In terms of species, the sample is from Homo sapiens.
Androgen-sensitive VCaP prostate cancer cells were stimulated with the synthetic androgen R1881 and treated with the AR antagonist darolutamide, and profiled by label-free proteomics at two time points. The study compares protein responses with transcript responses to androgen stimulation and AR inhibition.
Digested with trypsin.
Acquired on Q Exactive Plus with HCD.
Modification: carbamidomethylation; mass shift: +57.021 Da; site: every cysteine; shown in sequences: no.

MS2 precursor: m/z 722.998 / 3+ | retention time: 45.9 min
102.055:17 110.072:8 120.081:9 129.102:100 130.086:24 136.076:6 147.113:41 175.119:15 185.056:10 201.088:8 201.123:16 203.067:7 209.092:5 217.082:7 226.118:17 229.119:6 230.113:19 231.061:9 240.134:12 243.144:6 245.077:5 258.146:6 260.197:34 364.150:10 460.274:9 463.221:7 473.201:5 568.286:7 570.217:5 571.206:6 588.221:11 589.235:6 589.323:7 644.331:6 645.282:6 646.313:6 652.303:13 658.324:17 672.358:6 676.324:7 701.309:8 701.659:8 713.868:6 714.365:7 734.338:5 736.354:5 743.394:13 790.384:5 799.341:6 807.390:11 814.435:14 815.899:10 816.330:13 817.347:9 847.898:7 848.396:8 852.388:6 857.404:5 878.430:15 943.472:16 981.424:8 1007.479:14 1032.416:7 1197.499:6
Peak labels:
  129.102 y1-H2O+
  147.113 y1+
  260.197 y2+
  130.086 y1-NH3+
  102.055 imm E
  943.472 y9-CH4SO+
  878.430 y8+
  814.435 y8-CH4SO+
  1007.479 y9+
  743.394 y7-CH4SO+
  816.330 b7+
  588.221 b5+
  807.390 y7+
  815.899 y15-CH4SO++
  460.274 y4+
  231.061 b2+
  848.396 y15++ iso1
  701.659 p-CH4SO+++
  701.309 b6+
  589.323 y5+
  1032.416 b9+
  568.286 y10++
  847.898 y15++
  676.324 y12++
  203.067 a2+
  645.282 b11++
  646.313 y17+++
  672.358 y6-CH4SO+
  571.206 b5-NH3+
  570.217 b5-H2O+
  736.354 y6+
  790.384 y14++
  473.201 b4+
Rank 1: DDNKDIDSEKEAAM[Oxidation]EAEIK
How sure: almost certain, 99%
Modified residues: oxidation on M14 | Formula: C87H143N23O39S | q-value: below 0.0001 | Taxon: Homo sapiens